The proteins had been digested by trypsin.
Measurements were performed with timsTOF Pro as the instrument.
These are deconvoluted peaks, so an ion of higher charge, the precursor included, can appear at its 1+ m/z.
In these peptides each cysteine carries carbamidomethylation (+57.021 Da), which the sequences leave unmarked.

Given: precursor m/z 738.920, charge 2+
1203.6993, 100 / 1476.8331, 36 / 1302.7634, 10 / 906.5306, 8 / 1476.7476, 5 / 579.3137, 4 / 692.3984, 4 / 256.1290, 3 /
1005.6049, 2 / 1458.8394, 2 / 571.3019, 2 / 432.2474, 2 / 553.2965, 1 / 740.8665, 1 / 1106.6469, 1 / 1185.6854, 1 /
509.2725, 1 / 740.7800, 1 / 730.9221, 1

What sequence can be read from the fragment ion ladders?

The precursor at m/z 738.920 with charge 2+ has a neutral mass of 1475.825 Da.

y ladder from the C-terminus, baseline water + proton = 19.018:
y ion 432.2474: +413.2296 = an unassigned stretch
y ion 579.3137: +147.0663 = F
y ion 692.3984: +113.0847 = L/I
y ion 906.5306: +214.1322 = tentatively L/I + T, order unknown
y ion 1005.6049: +99.0743 = V
y ion 1106.6469: +101.0420 = T
y ion 1203.6993: +97.0524 = P
y ion 1302.7634: +99.0641 = V
Interval from the last y ion to the full peptide (MH+): 174.07 = maybe S + S

Together the steps give {174.07}VPTV{214.1322}LF{413.2296}, with each open stretch written as its mass. Read L as L or I.

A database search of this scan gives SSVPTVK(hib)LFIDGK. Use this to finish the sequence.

174.07 = SS (calculated 174.064)
214.1322 = K(hib) (calculated 214.132)
413.2296 = IDGK (calculated 413.227)
Peptide mass: 1475.824 Da (calculated).

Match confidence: fairly confident, 90%
Explained peaks: 1203.6993 y10, 1476.8331 prec, 1302.7634 y11, 906.5306 y7, 579.3137 y5, 692.3984 y6, 256.1290 b3-H2O, 1005.6049 y8, 432.2474 y4, 553.2965 b6-H2O, 1106.6469 y9, 1185.6854 y10-H2O